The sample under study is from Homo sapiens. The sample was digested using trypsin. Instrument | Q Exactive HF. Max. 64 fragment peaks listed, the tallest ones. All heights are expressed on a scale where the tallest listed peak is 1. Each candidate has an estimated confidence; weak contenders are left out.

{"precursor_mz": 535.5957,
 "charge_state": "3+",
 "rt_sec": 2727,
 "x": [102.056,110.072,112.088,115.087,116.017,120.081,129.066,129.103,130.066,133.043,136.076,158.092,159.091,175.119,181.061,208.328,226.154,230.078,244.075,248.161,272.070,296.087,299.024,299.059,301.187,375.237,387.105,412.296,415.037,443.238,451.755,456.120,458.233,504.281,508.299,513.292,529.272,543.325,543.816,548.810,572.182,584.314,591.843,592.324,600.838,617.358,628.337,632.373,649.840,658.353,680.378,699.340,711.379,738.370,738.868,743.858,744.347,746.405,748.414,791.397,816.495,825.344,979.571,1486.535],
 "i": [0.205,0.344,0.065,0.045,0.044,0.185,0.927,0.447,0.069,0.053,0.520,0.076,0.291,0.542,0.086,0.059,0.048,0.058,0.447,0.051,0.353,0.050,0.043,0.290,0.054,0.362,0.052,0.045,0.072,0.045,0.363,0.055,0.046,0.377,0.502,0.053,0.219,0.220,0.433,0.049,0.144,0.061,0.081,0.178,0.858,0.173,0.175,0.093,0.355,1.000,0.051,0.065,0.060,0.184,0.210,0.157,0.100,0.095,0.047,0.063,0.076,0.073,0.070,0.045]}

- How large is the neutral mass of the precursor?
  1603.765 Da = 3 × (m/z − 1.00728).

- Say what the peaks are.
  y1 at 175.119 | y3 at 375.237 | y4 at 504.281 | y5 at 617.358 | y6 at 746.405 | y7^2+ at 451.755 | y8^2+ at 508.299 | y9^2+ at 543.816 | y10^2+ at 600.838 | y11^2+ at 658.353 | y12^2+ at 738.370 | y1-NH3 at 158.092 | y7-NH3^2+ at 443.238 | y10-H2O^2+ at 591.843 | y10-NH3^2+ at 592.324 | y11-NH3^2+ at 649.840 | b2-H2O at 272.070 | b5-H2O at 572.182 | a1 at 102.056 | internal DN at 230.078 | Imm-R-NH3 at 112.088 | Imm-C(cam) at 133.043 | y12^2+ iso1 at 738.868

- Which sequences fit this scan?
  EC[+57.0215]DNALRELETVR
Match confidence: very strong
Likely co-fragmented peptide: KVIQYLAYVASSHK, charge 3, m/z 536.30; its peaks: y4 at 458.233 | y5 at 529.272 | b5 at 632.373 | b7 at 816.495